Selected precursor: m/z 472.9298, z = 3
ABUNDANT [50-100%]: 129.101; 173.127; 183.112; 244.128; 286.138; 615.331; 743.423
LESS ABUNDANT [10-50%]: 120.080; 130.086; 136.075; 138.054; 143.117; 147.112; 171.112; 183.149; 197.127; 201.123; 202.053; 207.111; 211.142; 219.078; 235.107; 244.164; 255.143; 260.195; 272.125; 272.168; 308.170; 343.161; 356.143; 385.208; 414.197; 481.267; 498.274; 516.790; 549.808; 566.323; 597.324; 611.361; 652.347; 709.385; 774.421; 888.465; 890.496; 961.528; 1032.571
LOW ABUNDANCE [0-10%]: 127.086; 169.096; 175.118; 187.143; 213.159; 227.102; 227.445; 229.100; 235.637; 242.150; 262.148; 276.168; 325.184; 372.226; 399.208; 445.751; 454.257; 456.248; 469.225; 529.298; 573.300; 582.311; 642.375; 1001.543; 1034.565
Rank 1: LD(cam)VAAFKPEELK
Est. probability: 85%
Modifications: carbamidomethylation on D2
Elemental formula: C65H105N15O20
Calculated mass: 1415.7660 Da
Source protein: Stress-induced protein 1 (sip-1, Q20363)
Protein positions: 57-68
Protein's organism: Caenorhabditis elegans
Precursor neutral mass: 1415.768 Da
Annotated peaks: immonium F 120.080, y1-H2O 129.101, y1-NH3 130.086, y1 147.112, int VAA 242.150, y2 260.195, b2 286.138, y5++ 308.170, int D(cam)VA 343.161, int PEE 356.143, b3 385.208, int D(cam)VAA 414.197, y7++ 445.751, b4 456.248, int PEEL 469.225, y8++ 481.267, y9++ 516.790, y10++ 566.323, y5-H2O 597.324, y5 615.331, y11++ 652.347, y6 743.423, y7 890.496, y8 961.528, y9 1032.571

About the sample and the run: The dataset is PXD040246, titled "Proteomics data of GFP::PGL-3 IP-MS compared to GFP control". Species sampled: Caenorhabditis elegans. Sample details: material: embryos; treatment: heat stress (26 °C); extract: GFP-Trap immunoprecipitation. The sample was digested using trypsin. Instrument and fragmentation method: Orbitrap Exploris 480, HCD.